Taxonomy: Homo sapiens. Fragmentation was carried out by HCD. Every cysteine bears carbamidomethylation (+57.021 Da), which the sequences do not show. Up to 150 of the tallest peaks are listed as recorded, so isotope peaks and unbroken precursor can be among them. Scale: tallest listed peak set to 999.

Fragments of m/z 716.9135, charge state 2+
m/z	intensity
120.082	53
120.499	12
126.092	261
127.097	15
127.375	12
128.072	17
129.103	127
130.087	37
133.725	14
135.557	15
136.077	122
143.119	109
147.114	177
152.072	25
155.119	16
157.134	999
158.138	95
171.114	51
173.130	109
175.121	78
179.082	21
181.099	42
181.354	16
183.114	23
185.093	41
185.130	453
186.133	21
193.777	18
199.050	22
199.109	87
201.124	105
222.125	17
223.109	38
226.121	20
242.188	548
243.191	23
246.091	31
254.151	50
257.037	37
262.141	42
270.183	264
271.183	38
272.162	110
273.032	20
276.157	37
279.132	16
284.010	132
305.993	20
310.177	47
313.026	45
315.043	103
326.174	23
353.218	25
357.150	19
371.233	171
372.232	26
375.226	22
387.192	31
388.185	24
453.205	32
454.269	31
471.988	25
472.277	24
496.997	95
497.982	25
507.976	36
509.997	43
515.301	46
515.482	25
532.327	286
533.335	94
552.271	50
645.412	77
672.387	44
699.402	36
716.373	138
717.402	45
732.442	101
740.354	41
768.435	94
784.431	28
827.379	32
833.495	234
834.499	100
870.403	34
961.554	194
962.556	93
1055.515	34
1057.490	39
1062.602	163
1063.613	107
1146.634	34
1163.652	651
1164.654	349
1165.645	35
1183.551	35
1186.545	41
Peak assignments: 1163.652 = y10; 242.188 = a2; 1164.654 = y10 13C; 532.327 = y4; 270.183 = b2; 833.495 = y7; 961.554 = y8; 371.233 = b3; 1062.602 = y9; 173.130 = internal VT-CO; 143.119 = a1; 1063.613 = y9 13C; 201.124 = internal VT; 732.442 = y6; 834.499 = y7 13C; 533.335 = y4 13C; 962.556 = y8 13C; 175.121 = y1; 645.412 = y5; 120.082 = immonium F; 171.114 = b1; 515.301 = y4-NH3; 1146.634 = y10-NH3; 454.269 = b4-H2O; 353.218 = b3-H2O; 472.277 = b4; 243.191 = a2 13C; 183.114 = internal VT-H2O
Sequences that fit:
- [+42.0106]-KVTTQTSLPLFR | fairly confident, 90%
PTMs: acetylation on the N-terminus; Elemental formula: C65H109N17O19; Calculated monoisotopic mass: 1431.8086 Da; Precursor error: +2.7 ppm; Share of listed intensity explained: 47%; Backbone bonds with an ion: 9 of 11; Protein's organism: Homo sapiens; Residues whose order the peaks leave open: P9-F11